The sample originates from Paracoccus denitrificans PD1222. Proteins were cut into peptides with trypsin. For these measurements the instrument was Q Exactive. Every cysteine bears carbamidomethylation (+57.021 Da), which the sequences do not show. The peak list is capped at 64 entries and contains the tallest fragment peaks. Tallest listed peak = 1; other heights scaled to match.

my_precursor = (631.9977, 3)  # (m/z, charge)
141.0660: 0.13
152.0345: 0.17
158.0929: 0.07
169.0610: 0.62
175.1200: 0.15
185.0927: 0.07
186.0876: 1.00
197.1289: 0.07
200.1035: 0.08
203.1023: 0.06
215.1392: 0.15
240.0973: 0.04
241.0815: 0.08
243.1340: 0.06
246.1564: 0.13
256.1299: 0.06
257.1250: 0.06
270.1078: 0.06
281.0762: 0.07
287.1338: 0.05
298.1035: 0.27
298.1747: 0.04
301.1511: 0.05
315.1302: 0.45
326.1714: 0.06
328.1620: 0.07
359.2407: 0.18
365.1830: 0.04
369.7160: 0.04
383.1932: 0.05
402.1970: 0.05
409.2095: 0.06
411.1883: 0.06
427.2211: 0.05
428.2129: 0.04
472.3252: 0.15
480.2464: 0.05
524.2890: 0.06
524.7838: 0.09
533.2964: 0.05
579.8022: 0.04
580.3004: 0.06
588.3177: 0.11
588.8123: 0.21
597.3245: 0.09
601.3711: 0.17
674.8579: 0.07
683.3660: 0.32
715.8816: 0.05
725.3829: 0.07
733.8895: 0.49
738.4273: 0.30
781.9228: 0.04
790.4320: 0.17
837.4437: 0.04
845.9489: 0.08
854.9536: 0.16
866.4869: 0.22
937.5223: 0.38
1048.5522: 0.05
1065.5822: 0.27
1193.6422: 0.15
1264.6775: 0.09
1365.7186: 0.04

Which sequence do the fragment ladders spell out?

The precursor sits at m/z 631.9977 with charge 3+, so the neutral mass is 1892.971 Da.

y ladder from the C-terminus, baseline water + proton = 19.018:
y1 175.1200: +156.1022 = R
y2 246.1564: +71.0364 = A
y3 359.2407: +113.0843 = L/I
y4 472.3252: +113.0845 = L/I
y5 601.3711: +129.0459 = E
y6 738.4273: +137.0562 = H
y7 866.4869: +128.0596 = Q
y8 937.5223: +71.0354 = A
y9 1065.5822: +128.0599 = Q
y10 1193.6422: +128.0600 = Q
y11 1264.6775: +71.0353 = A
y12 1365.7186: +101.0411 = T
From: last y ion; to: whole peptide (MH+); difference: 528.26 = a stretch that the mass alone does not identify

The b ions, taken from the N-terminus, build up from a proton (1.007):
b2 186.0876: +185.0803 = a gap consistent with A + N, or G + Q
b3 315.1302: +129.0426 = E
b4 428.2129: +113.0827 = L/I

Across the two ladders, b 428.2129 to the complement of y 1365.7186: 101.05 = T

Result: <gap 185.0803>ELTTAQQAQHELLAR, incomplete where a mass is shown. I and L are not distinguished.

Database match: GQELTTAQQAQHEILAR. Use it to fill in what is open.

The gap of 185.0803 is GQ, calculated 185.080.
The whole peptide comes to 1892.970 Da, against 1892.971 measured.

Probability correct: 99%
Fragment ions: {"186.09": "b2", "169.06": "b2-17", "733.89": "y13^2", "315.13": "b3", "937.52": "y8", "683.37": "y12^2", "738.43": "y6", "298.10": "b3-17", "1065.58": "y9", "866.49": "y7", "588.81": "y10-17^2", "359.24": "y3", "790.43": "y14^2", "601.37": "y5", "854.95": "y15^2", "175.12": "y1", "472.33": "y4", "1193.64": "y10", "215.14": "internal LT", "246.16": "y2", "588.32": "y10-18^2", "1264.68": "y11", "524.78": "y9-17^2", "597.32": "y10^2", "200.10": "internal AQ", "845.95": "y15-18^2", "158.09": "a2", "185.09": "internal TT-18", "674.86": "y12-17^2", "725.38": "y13-17^2", "197.13": "internal LT-18", "328.16": "internal AQQ", "411.19": "b4-17", "203.10": "internal TT", "257.13": "internal QQ", "524.29": "y9-18^2", "243.13": "internal EL", "533.30": "y9^2", "301.15": "internal TAQ", "402.20": "internal TTAQ", "287.13": "a3", "1048.55": "y9-17", "781.92": "y14-17^2", "428.21": "b4", "369.72": "y6^2", "1365.72": "y12"}